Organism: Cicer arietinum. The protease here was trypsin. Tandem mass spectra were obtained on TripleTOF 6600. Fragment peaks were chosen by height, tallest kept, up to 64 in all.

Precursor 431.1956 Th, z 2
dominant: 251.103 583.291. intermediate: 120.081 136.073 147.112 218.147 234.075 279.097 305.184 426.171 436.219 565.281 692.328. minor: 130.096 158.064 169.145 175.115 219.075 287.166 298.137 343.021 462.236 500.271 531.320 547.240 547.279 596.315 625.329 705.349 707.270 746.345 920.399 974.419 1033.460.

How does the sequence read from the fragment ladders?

Precursor: m/z 431.1956; charge: 2+; neutral mass: 860.377 Da.

y series, reading in from the C-terminus, initial value water plus a proton (19.018):
y1 147.112: +128.094 = K
y2 218.147: +71.035 = A
y3 305.184: +87.037 = S
y4 436.219: +131.035 = M
y5 583.291: +147.072 = F
y6 746.345: +163.054 = Y
From the final y ion to the whole peptide (MH+): 115.04 = D

The b series goes from the N-terminus, and its starting value is a proton (1.007):
b2 279.097: +278.090 = perhaps D + Y, or F + M, or M + M(+15.99) (order unknown)
b3 426.171: +147.074 = F

Matched to DYFMSAK, 860.374 Da calc.

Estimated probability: 0.99
Peaks accounted for: 147.112 is y1, 218.147 is y2, 305.184 is y3, 436.219 is y4, 583.291 is y5, 746.345 is y6, 279.097 is b2, 426.171 is b3, 287.166 is y3-H2O, 565.281 is y5-H2O, 251.103 is a2, 120.081 is F immonium, 136.073 is Y immonium